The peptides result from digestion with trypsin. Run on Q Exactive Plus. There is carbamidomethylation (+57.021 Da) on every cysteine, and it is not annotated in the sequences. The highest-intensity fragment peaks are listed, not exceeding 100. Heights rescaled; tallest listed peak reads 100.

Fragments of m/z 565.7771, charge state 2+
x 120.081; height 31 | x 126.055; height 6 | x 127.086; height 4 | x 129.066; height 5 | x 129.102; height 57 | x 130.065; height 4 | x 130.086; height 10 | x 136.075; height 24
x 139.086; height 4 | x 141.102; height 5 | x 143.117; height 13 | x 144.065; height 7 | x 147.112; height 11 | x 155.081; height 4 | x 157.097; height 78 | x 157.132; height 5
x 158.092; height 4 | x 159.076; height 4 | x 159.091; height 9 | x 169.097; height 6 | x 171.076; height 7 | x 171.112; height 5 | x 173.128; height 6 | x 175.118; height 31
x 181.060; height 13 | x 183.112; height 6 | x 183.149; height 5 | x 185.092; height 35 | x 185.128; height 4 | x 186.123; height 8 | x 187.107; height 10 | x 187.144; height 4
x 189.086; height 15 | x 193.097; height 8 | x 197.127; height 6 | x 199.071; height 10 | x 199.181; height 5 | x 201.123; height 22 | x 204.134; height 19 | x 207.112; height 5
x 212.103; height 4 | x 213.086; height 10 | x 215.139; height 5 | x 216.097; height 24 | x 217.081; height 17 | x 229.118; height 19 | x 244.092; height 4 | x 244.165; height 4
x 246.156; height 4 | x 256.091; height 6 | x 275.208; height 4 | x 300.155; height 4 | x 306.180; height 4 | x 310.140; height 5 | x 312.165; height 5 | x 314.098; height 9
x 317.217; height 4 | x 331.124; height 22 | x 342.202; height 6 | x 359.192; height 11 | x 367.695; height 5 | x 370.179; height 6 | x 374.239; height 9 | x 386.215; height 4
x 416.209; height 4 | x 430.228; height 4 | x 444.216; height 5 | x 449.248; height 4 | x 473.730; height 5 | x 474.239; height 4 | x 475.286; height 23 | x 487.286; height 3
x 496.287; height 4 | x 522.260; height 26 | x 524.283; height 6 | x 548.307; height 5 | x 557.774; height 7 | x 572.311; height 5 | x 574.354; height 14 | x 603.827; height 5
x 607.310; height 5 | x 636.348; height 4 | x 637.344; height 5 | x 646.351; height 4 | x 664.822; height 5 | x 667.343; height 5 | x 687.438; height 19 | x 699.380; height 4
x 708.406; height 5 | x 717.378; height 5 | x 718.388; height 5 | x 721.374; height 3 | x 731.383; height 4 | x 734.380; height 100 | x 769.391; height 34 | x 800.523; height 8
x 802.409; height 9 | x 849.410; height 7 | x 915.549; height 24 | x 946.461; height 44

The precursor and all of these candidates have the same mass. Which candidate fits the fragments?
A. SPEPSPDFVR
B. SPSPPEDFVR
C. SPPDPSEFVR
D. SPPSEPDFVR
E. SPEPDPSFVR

(C)
Number of matched b and y ions: 5 for A, 5 for B, 8 for C, 6 for D and 5 for E.

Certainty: very high, 98%
Marked peaks: 175.118 is y1, 734.380 is y6, 367.695 is y6++, 849.410 is y7, 946.461 is y8, 473.730 is y8++, 522.260 is y9++, 185.092 is b2, 158.092 is y1-NH3, 157.097 is a2, 310.140 is int(PPD), 120.081 is imm. F